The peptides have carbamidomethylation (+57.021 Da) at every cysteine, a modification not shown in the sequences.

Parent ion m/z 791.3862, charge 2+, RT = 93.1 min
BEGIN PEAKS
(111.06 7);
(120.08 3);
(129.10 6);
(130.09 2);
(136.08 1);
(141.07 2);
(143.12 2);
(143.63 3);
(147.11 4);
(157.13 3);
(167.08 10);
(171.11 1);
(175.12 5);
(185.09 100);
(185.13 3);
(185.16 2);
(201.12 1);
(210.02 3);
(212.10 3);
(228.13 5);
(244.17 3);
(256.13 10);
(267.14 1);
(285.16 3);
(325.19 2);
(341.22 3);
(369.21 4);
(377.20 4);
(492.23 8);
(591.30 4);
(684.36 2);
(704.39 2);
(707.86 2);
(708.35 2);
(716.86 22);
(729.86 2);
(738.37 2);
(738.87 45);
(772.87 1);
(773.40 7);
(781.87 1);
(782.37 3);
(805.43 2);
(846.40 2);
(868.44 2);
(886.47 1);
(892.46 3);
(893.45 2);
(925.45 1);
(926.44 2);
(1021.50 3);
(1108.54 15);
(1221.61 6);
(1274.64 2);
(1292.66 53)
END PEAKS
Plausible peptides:
#1 GTMAISESTLVDTEK | 99%
Modified residues: none; Monoisotopic mass: 1580.7604 Da; Intensity explained: 30%; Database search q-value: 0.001; Observed mass: 1580.758 Da; Order taken from the database: G1-M3, T13-E14
What each peak is: 129.10 y1-H2O, 130.09 y1-NH3, 141.07 b2-H2O, 147.11 y1, 377.20 y3, 492.23 y4, 591.30 y5, 704.39 y6, 805.43 y7, 892.46 y8, 1021.50 y9, 1108.54 y10, 1221.61 y11, 1274.64 y12-H2O, 1292.66 y12

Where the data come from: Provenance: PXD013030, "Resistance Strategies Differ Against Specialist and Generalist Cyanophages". Experimental condition: organism: Synechococcus; treatment: cyanophage infection. Proteins were subjected to digestion with trypsin. Mass spectrometer: Q Exactive. Fragmentation method: HCD.